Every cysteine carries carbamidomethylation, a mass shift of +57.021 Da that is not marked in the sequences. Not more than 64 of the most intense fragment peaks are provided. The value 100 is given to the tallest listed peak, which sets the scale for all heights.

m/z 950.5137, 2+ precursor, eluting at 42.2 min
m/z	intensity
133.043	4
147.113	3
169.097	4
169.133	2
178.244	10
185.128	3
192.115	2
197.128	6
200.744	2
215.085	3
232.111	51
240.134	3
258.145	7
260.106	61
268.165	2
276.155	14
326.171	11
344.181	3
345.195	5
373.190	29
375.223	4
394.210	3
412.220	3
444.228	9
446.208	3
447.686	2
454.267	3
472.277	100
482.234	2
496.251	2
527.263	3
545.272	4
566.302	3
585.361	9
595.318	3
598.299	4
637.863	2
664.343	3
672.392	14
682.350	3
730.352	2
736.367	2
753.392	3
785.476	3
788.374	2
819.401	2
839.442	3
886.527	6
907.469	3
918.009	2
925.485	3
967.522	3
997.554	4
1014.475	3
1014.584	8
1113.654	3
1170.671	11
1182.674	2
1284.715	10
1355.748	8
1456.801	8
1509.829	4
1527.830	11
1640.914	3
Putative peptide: CVIATANGVQTLSIPVEK (99%)
PTMs: only the fixed ones
Error: -0.4 ppm
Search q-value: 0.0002
Neutral mass: 1899.013 Da
Stretches of unproven order: C1-V2
Peaks accounted for:
133.043	4	a(1)
147.113	3	y(1)
169.097	4	?
169.133	2	int. PV-CO
178.244	10	?
185.128	3	int. IA
192.115	2	?
197.128	6	int. PV
200.744	2	?
215.085	3	?
232.111	51	a(2)
240.134	3	?
258.145	7	y(2)-H2O
260.106	61	b(2)
268.165	2	?
276.155	14	y(2)
326.171	11	int. PVE
344.181	3	?
345.195	5	a(3)
373.190	29	b(3)
375.223	4	y(3)
394.210	3	?
412.220	3	?
444.228	9	b(4)
446.208	3	?
447.686	2	?
454.267	3	y(4)-H2O
472.277	100	y(4)
482.234	2	?
496.251	2	?
527.263	3	b(5)-H2O
545.272	4	b(5)
566.302	3	?
585.361	9	y(5)
595.318	3	?
598.299	4	b(6)-H2O
637.863	2	?
664.343	3	?
672.392	14	y(6)
682.350	3	?
730.352	2	b(7)
736.367	2	?
753.392	3	?
785.476	3	y(7)
788.374	2	?
819.401	2	?
839.442	3	?
886.527	6	y(8)
907.469	3	?
918.009	2	?
925.485	3	?
967.522	3	?
997.554	4	y(9)-NH3
1014.475	3	?
1014.584	8	y(9)
1113.654	3	y(10)
1170.671	11	y(11)
1182.674	2	?
1284.715	10	y(12)
1355.748	8	y(13)
1456.801	8	y(14)
1509.829	4	y(15)-H2O
1527.830	11	y(15)
1640.914	3	y(16)

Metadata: This one is from Prevotella intermedia ATCC 25611 = DSM 20706. Sample details: strain: ATCC 25611. The proteins were cleaved with trypsin. Acquisition details: instrument Orbitrap Fusion Lumos, fragmentation HCD.